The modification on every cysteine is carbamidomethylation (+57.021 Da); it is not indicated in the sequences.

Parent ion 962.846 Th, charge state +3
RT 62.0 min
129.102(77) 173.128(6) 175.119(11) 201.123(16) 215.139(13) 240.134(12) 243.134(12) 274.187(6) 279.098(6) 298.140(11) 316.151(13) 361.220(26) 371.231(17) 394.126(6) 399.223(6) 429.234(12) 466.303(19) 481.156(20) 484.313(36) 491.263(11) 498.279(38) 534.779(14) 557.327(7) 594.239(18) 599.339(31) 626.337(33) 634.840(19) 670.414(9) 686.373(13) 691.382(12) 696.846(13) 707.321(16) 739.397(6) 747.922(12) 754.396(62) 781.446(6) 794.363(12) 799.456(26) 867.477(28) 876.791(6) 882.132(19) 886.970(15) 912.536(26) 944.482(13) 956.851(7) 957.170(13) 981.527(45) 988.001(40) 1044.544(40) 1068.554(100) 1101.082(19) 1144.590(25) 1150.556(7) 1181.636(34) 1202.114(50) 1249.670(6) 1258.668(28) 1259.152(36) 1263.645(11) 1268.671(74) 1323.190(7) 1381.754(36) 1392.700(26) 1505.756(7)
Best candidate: LEKLDSLLSDYDILSLSNIQQHSVR
Probability correct: 99%
Modified residues: none; Calculated monoisotopic mass: 2885.5135 Da; Matched intensity: 84%; Protein match: Disintegrin and metalloproteinase domain-containing protein 17 (ADAM17, P78536); Protein's organism: Homo sapiens; Neutral mass: 2885.516 Da; Order taken from the database: L1-E2, Y11-D12
Labelled peaks: 1068.554: y(9); 1268.671: y(11); 754.396: y(6); 1202.114: y(21)(2+); 981.527: y(8); 1044.544: y(18)(2+); 988.001: y(17)(2+); 498.279: y(4); 484.313: b(4); 1381.754: y(12); 1181.636: y(10); 626.337: y(5); 599.339: b(5); 867.477: y(7); 1258.668: y(22)(2+); 1392.700: b(12); 361.220: y(3); 799.456: b(7); 912.536: b(8); 1144.590: y(20)(2+); 481.156: int(SDYD); 882.132: y(23)(3+); 634.840: y(11)(2+); 1101.082: y(19)(2+); 466.303: b(4)-18; 371.231: b(3); 201.123: int(SL); 886.970: y(15)(2+); 534.779: y(9)(2+); 316.151: int(LDS); 686.373: b(6); 957.170: precursor-17(3+); 215.139: a(2); 944.482: y(16)(2+); 696.846: b(12)(2+); 691.382: y(12)(2+); 747.922: y(13)(2+); 243.134: b(2); 429.234: int(LDSL); 175.119: y(1); 1263.645: b(22)(2+); 491.263: y(8)(2+); 298.140: int(LDS-18); 956.851: precursor-18(3+); 1505.756: b(13); 394.126: int(DYD); 781.446: b(7)-18; 274.187: y(2); 279.098: int(DY); 173.128: int(SL-28)

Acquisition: The specimen is from Homo sapiens. Cleaved with trypsin. Spectra were acquired by HCD fragmentation.